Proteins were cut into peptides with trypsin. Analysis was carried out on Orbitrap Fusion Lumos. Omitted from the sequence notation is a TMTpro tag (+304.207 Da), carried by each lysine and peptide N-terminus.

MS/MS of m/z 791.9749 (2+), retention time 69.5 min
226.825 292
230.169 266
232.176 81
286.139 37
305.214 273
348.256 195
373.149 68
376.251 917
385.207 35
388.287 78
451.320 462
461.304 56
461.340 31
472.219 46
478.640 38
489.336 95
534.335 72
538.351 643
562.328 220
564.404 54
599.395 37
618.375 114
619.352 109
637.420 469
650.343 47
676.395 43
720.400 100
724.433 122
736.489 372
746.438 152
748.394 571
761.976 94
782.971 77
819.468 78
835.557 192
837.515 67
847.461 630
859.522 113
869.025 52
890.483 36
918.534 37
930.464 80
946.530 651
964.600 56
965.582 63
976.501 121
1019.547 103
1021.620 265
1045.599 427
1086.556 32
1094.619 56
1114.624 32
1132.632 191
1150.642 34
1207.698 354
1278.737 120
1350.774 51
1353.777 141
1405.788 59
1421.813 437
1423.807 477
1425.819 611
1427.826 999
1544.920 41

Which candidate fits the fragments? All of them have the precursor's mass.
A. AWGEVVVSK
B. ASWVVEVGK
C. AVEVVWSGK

Selected: A, AWGEVVVSK.

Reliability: 99%
What each peak is: 286.139 int GEV | 305.214 whole tag | 348.256 a1 | 373.149 int WGE | 376.251 b1 | 385.207 int GEVV | 451.320 y1 | 472.219 int WGEV | 534.335 a2 | 538.351 y2 | 562.328 b2 | 619.352 b3 | 637.420 y3 | 720.400 a4 | 736.489 y4 | 748.394 b4 | 782.971 p-H2O^2 | 819.468 a5 | 835.557 y5 | 847.461 b5 | 918.534 a6 | 946.530 b6 | 964.600 y6 | 1021.620 y7 | 1045.599 b7 | 1114.624 b8-H2O | 1132.632 b8 | 1207.698 y8